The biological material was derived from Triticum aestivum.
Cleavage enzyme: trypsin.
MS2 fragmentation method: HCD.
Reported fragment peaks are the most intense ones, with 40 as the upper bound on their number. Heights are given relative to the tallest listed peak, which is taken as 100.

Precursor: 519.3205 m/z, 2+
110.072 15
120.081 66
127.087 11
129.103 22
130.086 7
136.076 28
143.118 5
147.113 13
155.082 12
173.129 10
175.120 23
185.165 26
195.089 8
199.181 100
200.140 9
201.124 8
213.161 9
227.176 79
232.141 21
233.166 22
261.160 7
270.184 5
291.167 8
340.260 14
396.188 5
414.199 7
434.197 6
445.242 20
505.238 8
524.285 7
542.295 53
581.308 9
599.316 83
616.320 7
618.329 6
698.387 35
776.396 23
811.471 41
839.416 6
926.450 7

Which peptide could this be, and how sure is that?
IILVGPPGSGK
Certainty: high, 99%
Runners-up: none in contention

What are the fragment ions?
  147.113 y1
  291.167 y3
  445.242 y5
  542.295 y6
  599.316 y7
  698.387 y8
  811.471 y9
  227.176 b2
  340.260 b3
  129.103 y1-H2O
  130.086 y1-NH3
  524.285 y6-H2O
  581.308 y7-H2O
  199.181 a2
  127.087 int GP-CO
  155.082 int GP
  185.165 int LV-CO
  213.161 int LV
  270.184 int LVG
  396.188 int PPGSG

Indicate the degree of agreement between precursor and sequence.
We calculate m/z 519.3213, so the error is -1.6 ppm.

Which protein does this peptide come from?
adenylate kinase (CFC21_064986, A0A9R1H3N3), residues 31 to 41; it is shared, with other genes numbering 4.

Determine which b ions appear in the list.
b2 and b3.